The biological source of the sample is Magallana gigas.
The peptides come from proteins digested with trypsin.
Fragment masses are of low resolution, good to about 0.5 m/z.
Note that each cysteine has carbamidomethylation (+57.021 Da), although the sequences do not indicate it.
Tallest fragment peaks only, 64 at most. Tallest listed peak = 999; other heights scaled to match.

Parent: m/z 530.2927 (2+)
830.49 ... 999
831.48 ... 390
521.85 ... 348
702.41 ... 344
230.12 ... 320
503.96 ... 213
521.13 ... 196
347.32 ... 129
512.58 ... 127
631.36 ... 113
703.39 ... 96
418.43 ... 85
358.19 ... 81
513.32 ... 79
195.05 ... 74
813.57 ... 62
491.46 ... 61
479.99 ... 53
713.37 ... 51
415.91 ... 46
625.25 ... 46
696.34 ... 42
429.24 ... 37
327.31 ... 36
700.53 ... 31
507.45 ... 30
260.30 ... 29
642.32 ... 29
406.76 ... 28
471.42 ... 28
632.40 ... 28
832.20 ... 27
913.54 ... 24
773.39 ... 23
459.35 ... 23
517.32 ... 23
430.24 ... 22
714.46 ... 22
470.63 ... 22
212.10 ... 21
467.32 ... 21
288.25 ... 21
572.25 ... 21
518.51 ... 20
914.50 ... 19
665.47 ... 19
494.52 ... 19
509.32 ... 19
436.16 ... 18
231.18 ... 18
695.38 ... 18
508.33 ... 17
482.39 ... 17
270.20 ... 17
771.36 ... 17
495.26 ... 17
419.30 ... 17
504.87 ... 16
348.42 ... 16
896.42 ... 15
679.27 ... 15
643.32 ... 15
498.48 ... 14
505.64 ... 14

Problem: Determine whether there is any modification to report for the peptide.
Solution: Nope.

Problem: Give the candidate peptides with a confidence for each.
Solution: TQQANVASLK (confidence 99%)

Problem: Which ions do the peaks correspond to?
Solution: 830.49 [y8], 831.48 [y8 isotope], 702.41 [y7], 230.12 [b2], 521.13 [parent-H2O++], 347.32 [y3], 631.36 [y6], 703.39 [y7 isotope], 418.43 [y4], 358.19 [b3], 713.37 [b7], 415.91 [y8++], 625.25 [b6-NH3], 696.34 [b7-NH3], 429.24 [b4], 260.30 [y2], 642.32 [b6], 632.40 [y6 isotope], 913.54 [b9], 517.32 [y5], 714.46 [b7 isotope], 212.10 [b2-H2O], 419.30 [y4 isotope], 643.32 [b6 isotope]

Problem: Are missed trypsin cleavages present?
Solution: None.

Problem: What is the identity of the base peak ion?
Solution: m/z 830.49 is due to y8, that is, the last 8 residues (QANVASLK), charge 1+.

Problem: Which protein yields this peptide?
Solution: Chloride intracellular channel protein 4 (A0A7L7T088), residues 126 to 135; the same sequence is also encoded elsewhere (other genes: 1).

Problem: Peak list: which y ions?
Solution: y2, y3, y4, y5, y6, y7 and y8.